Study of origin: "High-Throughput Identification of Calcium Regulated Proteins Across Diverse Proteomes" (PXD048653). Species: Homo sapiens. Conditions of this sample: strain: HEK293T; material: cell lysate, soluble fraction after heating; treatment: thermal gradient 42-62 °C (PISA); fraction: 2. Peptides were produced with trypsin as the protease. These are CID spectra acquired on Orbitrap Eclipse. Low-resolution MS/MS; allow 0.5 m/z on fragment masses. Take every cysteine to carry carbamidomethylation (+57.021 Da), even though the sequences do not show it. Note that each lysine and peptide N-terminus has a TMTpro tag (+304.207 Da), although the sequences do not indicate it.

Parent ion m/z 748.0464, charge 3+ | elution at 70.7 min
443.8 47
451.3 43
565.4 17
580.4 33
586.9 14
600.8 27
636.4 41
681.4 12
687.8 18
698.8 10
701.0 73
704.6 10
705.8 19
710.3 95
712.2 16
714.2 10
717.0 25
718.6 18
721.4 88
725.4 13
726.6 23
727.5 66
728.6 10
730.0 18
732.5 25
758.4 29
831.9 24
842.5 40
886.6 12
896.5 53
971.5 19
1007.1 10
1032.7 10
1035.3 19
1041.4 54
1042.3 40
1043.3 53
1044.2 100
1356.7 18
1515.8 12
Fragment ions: 451.3 -> y1 +K | 580.4 -> y2 +E | 727.5 -> y3 +F | 842.5 -> y4 +D | 971.5 -> y5 +E | 1356.7 -> y9 | 886.6 -> b4 | 443.8 -> b4++ | 565.4 -> b6++ +EN | 600.8 -> b7++ +A | 636.4 -> b8++ +A | 701.0 -> b9++ +E | 1515.8 -> b10 +D | 758.4 -> b10++ | 831.9 -> b11++ +F | 896.5 -> b12++ +E | 728.6 -> y3 isotope
Likeliest peptide: RYFDENAAEDFEK
Estimated probability: 0.99
Other candidates: -
PTMs: only the fixed ones | Molecular formula: C88[13C]14H150N20[15N]4O32 | Precursor error: -1.1 ppm | Source protein: Ubiquitin carboxyl-terminal hydrolase 15 (USP15, Q9Y4E8) | Measured neutral mass: 2241.117 Da | Order taken from the database: R1-D4, E5-N6